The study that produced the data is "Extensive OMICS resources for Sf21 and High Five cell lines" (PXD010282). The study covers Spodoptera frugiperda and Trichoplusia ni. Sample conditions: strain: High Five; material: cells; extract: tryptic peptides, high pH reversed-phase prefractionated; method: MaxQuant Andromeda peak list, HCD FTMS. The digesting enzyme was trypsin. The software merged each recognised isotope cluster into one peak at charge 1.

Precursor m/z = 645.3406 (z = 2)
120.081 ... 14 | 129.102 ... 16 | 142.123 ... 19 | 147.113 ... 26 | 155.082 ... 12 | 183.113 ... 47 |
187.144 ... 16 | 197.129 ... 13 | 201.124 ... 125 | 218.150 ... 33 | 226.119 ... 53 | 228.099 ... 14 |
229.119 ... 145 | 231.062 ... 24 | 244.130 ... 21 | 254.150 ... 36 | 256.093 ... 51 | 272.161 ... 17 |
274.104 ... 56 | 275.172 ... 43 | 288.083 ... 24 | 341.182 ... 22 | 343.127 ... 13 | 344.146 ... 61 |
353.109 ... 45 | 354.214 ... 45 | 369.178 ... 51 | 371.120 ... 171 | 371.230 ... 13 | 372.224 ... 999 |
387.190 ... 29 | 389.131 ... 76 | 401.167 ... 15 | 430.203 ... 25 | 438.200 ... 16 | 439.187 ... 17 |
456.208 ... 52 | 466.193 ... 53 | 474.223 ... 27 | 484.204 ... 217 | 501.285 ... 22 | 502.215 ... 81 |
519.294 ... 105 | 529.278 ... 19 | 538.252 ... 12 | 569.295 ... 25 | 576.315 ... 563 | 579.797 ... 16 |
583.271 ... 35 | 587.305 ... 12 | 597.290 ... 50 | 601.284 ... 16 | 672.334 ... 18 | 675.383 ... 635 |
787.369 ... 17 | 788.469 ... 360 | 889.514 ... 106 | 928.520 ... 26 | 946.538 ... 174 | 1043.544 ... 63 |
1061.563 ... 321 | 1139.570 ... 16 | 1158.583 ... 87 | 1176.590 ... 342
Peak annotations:
147.113,y1 +K
218.150,y2 +A
275.172,y3 +G
372.224,y4 +P
519.294,y5 +F
576.315,y6 +G
675.383,y7 +V
788.469,y8 +I
889.514,y9 +T
946.538,y10 +G
1061.563,y11 +N[+0.9840]
1176.590,y12 +D
229.119,b2 +ID
344.146,b3 +N[+0.9840]
401.167,b4 +G
502.215,b5 +T
129.102,y1-H2O
354.214,y4-H2O
928.520,y10-H2O
1043.544,y11-H2O
1158.583,y12-H2O
579.797,y12-H2O^2
484.204,b5-H2O
597.290,b6-H2O
201.124,a2
474.223,a5
155.082,int PG
226.119,int PGA
231.062,int DN[+0.9840]
254.150,int GTI-H2O
256.093,int N[+0.9840]GT-H2O
272.161,int GTI
274.104,int N[+0.9840]GT
288.083,int DN[+0.9840]G
371.230,int GTIV
387.190,int N[+0.9840]GTI
389.131,int DN[+0.9840]GT
120.081,imm F
Plausible peptides:
1. IDN[+0.9840]GTIVGFPGAK	0.99
Mods: deamidation on N3; Molecular formula: C58H92N14O19; Calculated monoisotopic mass: 1288.6663 Da; Mass error: +0.3 ppm; Bonds covered: 12 of 12; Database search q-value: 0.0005